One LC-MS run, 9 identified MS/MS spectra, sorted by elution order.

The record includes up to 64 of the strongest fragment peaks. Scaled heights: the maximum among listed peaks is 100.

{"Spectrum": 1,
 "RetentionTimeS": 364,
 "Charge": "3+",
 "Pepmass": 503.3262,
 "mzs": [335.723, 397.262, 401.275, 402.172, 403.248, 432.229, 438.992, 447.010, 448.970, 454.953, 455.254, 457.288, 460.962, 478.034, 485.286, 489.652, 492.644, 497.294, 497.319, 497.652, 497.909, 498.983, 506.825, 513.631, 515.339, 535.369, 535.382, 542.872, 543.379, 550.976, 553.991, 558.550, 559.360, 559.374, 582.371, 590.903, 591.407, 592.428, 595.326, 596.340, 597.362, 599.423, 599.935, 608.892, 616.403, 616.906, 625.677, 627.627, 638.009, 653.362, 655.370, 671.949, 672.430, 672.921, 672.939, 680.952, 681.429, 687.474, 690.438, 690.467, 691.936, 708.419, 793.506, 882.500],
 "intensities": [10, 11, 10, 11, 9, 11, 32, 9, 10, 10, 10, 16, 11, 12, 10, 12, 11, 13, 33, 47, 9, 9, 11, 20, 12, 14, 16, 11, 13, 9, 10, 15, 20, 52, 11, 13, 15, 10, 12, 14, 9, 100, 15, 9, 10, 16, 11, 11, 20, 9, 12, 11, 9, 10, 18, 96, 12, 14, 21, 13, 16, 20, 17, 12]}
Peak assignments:
559.374 → y5
687.474 → y6 +K
542.872 → y9²⁺ +RKI
599.423 → y10²⁺ +L
680.952 → y11²⁺ +Y
708.419 → b5
681.429 → b11²⁺
335.723 → y6-NH3²⁺
590.903 → y10-NH3²⁺
672.430 → b11-H2O²⁺
672.921 → b11-NH3²⁺
497.319 → parent-H2O³⁺
497.652 → parent-NH3³⁺
591.407 → y10-NH3²⁺ M+1
First choice: FYLRKIKARKGK
P(correct): 0.99
Alternative assignments: none in contention
Order not shown by the fragments: R4-K5, A8-G11

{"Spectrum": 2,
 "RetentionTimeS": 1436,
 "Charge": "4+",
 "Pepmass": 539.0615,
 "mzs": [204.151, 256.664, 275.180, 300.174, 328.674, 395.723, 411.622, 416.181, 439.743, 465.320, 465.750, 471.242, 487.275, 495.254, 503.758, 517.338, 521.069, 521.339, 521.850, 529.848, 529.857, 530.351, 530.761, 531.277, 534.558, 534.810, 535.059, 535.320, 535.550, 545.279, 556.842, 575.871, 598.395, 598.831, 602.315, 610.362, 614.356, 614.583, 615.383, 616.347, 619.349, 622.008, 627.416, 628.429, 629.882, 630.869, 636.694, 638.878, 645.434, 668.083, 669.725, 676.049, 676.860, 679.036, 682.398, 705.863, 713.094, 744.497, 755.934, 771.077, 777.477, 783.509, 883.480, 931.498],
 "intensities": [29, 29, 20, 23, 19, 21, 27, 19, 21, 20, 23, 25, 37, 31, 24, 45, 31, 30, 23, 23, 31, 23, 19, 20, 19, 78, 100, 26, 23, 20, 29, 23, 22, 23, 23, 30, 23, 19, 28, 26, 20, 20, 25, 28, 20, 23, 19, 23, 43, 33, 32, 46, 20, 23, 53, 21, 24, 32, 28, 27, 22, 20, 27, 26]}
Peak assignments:
517.338 → y4
645.434 → y5 +K
744.497 → y6 +V
465.320 → y8²⁺ +GK
638.878 → y11²⁺ +EAF
682.398 → y12²⁺ +S
755.934 → y13²⁺ +F
395.723 → b6²⁺
503.758 → b8²⁺ +SE
883.480 → b15²⁺
627.416 → y5-H2O
529.848 → y9-H2O²⁺
629.882 → y11-H2O²⁺
495.254 → b8-NH3²⁺
530.761 → b9-NH3²⁺
534.558 → parent-H2O⁴⁺
534.810 → parent-NH3⁴⁺
530.351 → y9-H2O²⁺ M+1
535.059 → parent-NH3⁴⁺ M+1
First choice: KTRAWFSEAFGKVKEKLK
P(correct): 0.99
Alternative assignments: none in contention
Order not shown by the fragments: K1-W5, A9-F10, G11-K12, K16-K18

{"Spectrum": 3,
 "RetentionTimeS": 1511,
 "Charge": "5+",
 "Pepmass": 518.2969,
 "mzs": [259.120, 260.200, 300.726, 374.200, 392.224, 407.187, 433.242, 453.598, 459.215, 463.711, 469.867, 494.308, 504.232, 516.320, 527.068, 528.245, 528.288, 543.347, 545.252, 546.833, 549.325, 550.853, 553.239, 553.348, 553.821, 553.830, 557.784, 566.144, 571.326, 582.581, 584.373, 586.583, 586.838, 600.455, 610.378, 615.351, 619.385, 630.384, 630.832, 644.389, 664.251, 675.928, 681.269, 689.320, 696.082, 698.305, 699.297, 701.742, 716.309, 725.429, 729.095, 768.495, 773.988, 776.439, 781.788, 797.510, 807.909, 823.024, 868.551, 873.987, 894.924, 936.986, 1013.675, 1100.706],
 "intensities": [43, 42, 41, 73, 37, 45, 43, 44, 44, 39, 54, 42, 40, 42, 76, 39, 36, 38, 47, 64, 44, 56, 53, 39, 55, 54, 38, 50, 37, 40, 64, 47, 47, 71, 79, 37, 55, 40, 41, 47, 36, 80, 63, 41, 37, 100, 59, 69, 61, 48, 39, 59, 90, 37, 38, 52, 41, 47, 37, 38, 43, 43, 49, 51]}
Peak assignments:
260.200 → y2 +LK
600.455 → y5 +LKV
300.726 → y5²⁺
1013.675 → y9
1100.706 → y10 +S
550.853 → y10²⁺
619.385 → y11²⁺ +H
675.928 → y12²⁺ +I
773.988 → y14²⁺ +PV
516.320 → y14³⁺
936.986 → b17²⁺
610.378 → y11-H2O²⁺
463.711 → b8-H2O²⁺
459.215 → internal MRNG
545.252 → internal EQMR
First choice: EVEQMRNGPPVIHSGIKDLKVLK
P(correct): 0.90
Alternative assignments: none in contention
Order not shown by the fragments: E1-P9, P10-V11, G15-K17, L19-V21, L22-K23

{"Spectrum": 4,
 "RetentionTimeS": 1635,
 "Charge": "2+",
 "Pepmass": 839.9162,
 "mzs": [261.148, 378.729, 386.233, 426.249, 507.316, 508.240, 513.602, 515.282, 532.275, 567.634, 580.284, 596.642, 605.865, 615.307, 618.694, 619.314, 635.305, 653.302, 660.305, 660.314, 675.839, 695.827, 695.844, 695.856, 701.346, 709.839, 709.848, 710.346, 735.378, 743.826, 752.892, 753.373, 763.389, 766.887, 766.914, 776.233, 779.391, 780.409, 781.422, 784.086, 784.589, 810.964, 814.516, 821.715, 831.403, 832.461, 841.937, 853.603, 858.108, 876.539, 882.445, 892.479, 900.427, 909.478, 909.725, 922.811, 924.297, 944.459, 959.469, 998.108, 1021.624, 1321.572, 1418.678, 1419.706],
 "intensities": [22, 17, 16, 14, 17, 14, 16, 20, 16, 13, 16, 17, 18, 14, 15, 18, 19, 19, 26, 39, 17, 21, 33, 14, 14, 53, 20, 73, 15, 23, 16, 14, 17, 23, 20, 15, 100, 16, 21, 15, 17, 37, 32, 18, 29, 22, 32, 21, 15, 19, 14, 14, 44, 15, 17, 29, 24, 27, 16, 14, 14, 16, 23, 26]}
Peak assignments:
261.148 → y2 +IE
900.427 → y8
508.240 → b4
779.391 → b7 +GLT
660.314 → b12²⁺
1418.678 → b13 +V
709.848 → b13²⁺
831.403 → parent-NH3²⁺
First choice: YEKSGLTPNDVDVIE
P(correct): 0.90
Alternative assignments: none in contention
Order not shown by the fragments: Y1-S4, G5-T7, P8-D12, I14-E15

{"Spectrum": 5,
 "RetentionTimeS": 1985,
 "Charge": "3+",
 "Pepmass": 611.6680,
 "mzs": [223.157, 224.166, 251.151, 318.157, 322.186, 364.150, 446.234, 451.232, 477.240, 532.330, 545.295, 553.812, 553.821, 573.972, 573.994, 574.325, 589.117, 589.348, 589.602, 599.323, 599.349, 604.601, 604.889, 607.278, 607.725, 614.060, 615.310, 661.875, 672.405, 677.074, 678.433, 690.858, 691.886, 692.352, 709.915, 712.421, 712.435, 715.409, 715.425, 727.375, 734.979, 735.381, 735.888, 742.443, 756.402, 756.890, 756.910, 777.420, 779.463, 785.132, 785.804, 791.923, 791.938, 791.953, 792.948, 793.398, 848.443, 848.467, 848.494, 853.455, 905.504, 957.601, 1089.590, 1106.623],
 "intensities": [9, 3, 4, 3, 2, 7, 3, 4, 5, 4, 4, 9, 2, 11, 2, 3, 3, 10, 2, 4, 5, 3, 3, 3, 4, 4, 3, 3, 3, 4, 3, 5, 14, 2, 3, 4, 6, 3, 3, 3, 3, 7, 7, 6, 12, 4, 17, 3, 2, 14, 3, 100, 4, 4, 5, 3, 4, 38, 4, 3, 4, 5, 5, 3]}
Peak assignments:
532.330 → y4
1106.623 → y9
553.812 → y9²⁺
691.886 → y11²⁺ +YL
756.402 → y12²⁺ +E
791.923 → y13²⁺ +A
848.467 → y14²⁺ +I
251.151 → b2 +HI
322.186 → b3 +A
451.232 → b4 +E
727.375 → b6 +YL
742.443 → y6-NH3
905.504 → y7-NH3
1089.590 → y9-NH3
545.295 → y9-NH3²⁺
690.858 → b12-H2O²⁺
223.157 → a2
364.150 → internal AEY
756.910 → y12²⁺ M+1
First choice: HIAEYLPSYARPRFL
P(correct): 0.90
Alternative assignments: none in contention
Order not shown by the fragments: Y5-L6, P7-R11, P12-L15

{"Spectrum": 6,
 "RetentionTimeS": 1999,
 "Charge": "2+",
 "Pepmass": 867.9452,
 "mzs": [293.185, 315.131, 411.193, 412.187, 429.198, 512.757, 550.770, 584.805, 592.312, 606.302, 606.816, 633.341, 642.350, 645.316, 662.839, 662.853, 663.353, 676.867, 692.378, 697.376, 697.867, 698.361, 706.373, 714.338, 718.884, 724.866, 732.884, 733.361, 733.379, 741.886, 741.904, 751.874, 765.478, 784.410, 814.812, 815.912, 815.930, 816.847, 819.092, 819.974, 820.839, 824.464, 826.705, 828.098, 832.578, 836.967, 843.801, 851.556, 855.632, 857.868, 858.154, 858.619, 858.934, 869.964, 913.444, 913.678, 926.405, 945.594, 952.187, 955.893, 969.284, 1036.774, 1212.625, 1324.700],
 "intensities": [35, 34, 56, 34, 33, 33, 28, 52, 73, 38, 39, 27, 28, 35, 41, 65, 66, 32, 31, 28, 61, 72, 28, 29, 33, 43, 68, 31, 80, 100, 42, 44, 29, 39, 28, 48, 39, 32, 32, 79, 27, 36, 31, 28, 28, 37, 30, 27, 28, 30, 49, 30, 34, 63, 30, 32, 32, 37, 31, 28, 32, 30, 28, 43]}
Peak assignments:
411.193 → y4
315.131 → b3 +AEN
698.361 → b7
913.444 → b9 +NT
606.302 → b12²⁺ +QGI
1324.700 → b13 +I
662.853 → b13²⁺
706.373 → b14²⁺ +S
741.886 → b15²⁺ +A
697.376 → b14-H2O²⁺
697.867 → b14-NH3²⁺
732.884 → b15-H2O²⁺
733.379 → b15-NH3²⁺
858.934 → parent-H2O²⁺
663.353 → b13²⁺ M+1
First choice: AENGRLGNTQGIISAFS
P(correct): 0.90
Alternative assignments: none in contention
Order not shown by the fragments: A1-N3, G4-G7, N8-T9, Q10-I12, F16-S17

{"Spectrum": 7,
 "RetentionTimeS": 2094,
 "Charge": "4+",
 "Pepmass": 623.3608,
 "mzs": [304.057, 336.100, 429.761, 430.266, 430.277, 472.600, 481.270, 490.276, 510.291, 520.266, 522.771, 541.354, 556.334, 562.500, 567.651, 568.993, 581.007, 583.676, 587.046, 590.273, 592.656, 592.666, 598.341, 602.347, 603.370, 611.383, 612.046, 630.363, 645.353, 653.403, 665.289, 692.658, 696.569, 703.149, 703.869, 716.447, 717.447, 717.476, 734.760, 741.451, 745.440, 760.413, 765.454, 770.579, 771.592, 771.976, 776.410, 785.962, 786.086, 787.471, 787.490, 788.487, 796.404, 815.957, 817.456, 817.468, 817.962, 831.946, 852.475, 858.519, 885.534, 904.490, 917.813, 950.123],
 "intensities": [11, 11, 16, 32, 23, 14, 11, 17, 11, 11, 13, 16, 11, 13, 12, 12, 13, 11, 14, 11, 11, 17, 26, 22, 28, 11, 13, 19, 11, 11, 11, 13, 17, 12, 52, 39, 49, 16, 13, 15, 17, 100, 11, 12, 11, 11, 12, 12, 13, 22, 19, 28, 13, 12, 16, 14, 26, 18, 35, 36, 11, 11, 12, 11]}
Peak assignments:
904.490 → y7
703.869 → y12²⁺
760.413 → y13²⁺ +L
852.475 → y15²⁺ +AI
490.276 → b4
603.370 → b5 +L
716.447 → b6 +L
787.490 → b7 +A
858.519 → b8 +A
429.761 → b8²⁺
741.451 → b20³⁺
First choice: LRYGLLAAILGDKTTKKLHEYS
P(correct): 0.90
Alternative assignments: none in contention
Order not shown by the fragments: L1-G4, G11-T15, K16-E20, Y21-S22

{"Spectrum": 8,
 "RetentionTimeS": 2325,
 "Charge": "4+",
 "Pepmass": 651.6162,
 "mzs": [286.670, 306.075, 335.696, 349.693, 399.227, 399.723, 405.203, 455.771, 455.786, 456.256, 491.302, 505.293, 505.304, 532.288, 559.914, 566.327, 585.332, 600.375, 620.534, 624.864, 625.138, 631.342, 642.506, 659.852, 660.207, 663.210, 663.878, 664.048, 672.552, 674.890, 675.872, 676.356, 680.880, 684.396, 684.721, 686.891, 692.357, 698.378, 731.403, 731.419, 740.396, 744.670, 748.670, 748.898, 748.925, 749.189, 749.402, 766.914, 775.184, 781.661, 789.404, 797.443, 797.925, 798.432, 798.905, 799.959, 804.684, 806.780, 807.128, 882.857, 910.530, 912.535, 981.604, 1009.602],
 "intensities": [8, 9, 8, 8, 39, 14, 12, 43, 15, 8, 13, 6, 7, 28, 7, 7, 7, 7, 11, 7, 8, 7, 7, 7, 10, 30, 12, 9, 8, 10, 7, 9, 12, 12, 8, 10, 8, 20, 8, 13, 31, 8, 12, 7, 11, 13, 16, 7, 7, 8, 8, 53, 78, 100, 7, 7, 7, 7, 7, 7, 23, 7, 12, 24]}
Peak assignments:
600.375 → y5
749.402 → y14²⁺
797.925 → y15²⁺ +P
532.288 → y15³⁺
405.203 → b3 +[-17.0265]-QRH
698.378 → b6 +PPV
349.693 → b6²⁺
797.443 → b7 +V
399.227 → b7²⁺
910.530 → b8 +L
455.771 → b8²⁺
1009.602 → b9 +V
505.304 → b9²⁺
740.396 → y14-H2O²⁺
631.342 → b12-NH3²⁺
981.604 → a9
798.432 → y15²⁺ M+1
First choice: [-17.0265]-QRHPPVVLVPGDLGNQLEAKLDKP
P(correct): 0.90
Alternative assignments: none in contention
Order not shown by the fragments: Q1-H3, P4-V6, G11-A19, K20-P24

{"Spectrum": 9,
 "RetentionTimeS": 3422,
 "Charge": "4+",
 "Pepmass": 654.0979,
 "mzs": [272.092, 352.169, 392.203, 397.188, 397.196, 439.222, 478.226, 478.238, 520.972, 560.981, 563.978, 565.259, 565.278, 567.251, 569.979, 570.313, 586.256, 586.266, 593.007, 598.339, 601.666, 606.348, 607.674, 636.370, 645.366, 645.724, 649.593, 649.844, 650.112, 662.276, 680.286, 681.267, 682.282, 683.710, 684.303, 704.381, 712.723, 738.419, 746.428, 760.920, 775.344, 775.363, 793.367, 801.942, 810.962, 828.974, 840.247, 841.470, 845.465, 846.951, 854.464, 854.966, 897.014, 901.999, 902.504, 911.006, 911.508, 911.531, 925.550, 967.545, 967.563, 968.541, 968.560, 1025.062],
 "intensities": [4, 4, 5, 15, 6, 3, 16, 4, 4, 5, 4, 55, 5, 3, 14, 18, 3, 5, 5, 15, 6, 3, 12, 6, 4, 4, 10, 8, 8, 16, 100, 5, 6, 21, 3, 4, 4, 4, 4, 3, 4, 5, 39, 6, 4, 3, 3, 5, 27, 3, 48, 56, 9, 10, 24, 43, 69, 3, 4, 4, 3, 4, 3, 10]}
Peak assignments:
478.226 → y4
565.259 → y5 +S
680.286 → y6 +D
793.367 → y7 +L
397.188 → y7²⁺
586.266 → b5
854.464 → b14²⁺
569.979 → b14³⁺
911.006 → b15²⁺ +I
607.674 → b15³⁺
967.545 → b16²⁺ +L
645.366 → b16³⁺
1025.062 → b17²⁺ +D
683.710 → b17³⁺
712.723 → b18³⁺ +S
662.276 → y6-H2O
775.363 → y7-H2O
801.942 → b13-H2O²⁺
845.465 → b14-H2O²⁺
901.999 → b15-H2O²⁺
902.504 → b15-NH3²⁺
649.593 → parent-H2O⁴⁺
649.844 → parent-NH3⁴⁺
570.313 → b14³⁺ M+1
854.966 → b14²⁺ M+1
911.508 → b15²⁺ M+1
First choice: SFHDVYKFIRLLTSILDSSERS
P(correct): 0.90
Alternative assignments: none in contention
Order not shown by the fragments: S1-V5, Y6-S14, S19-S22

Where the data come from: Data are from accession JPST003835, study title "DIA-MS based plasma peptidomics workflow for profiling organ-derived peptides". Biological source: Mus musculus. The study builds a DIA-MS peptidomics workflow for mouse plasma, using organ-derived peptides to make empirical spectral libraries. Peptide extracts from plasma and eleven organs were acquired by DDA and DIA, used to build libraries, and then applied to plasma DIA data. Sample conditions: material: liver; extract: endogenous peptide extract. Sample preparation did not include digestion with a protease. Run on timsTOF HT.